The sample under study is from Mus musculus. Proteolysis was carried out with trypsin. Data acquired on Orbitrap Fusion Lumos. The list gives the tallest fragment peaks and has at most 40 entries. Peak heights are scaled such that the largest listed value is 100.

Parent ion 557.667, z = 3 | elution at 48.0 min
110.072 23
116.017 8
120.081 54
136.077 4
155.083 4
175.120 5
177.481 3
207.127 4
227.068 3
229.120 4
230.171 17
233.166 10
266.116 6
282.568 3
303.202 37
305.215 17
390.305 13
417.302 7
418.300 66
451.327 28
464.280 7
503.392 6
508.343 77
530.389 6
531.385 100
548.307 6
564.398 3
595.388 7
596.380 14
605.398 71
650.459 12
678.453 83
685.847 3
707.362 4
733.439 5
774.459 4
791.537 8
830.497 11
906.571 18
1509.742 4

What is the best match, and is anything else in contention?
  [+304.2071]-LIFIDC[+57.0215]PGK[+304.2071], confident, 99%

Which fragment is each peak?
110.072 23 ?
116.017 8 ?
120.081 54 Imm-F
136.077 4 ?
155.083 4 int PG
175.120 5 ?
177.481 3 ?
207.127 4 ?
227.068 3 ?
229.120 4 int ID
230.171 17 ?
233.166 10 ?
266.116 6 ?
282.568 3 ?
303.202 37 y(3)^2
305.215 17 cleaved tag
390.305 13 a(1)
417.302 7 ?
418.300 66 b(1)
451.327 28 ?
464.280 7 ?
503.392 6 a(2)
508.343 77 y(2)
530.389 6 ?
531.385 100 b(2)
548.307 6 ?
564.398 3 ?
595.388 7 ?
596.380 14 ?
605.398 71 y(3)
650.459 12 a(3)
678.453 83 b(3)
685.847 3 ?
707.362 4 ?
733.439 5 ?
774.459 4 ?
791.537 8 b(4)
830.497 11 ?
906.571 18 b(5)
1509.742 4 ?

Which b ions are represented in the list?
b1, b2, b3, b4 and b5.

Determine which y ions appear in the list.
y2 and y3.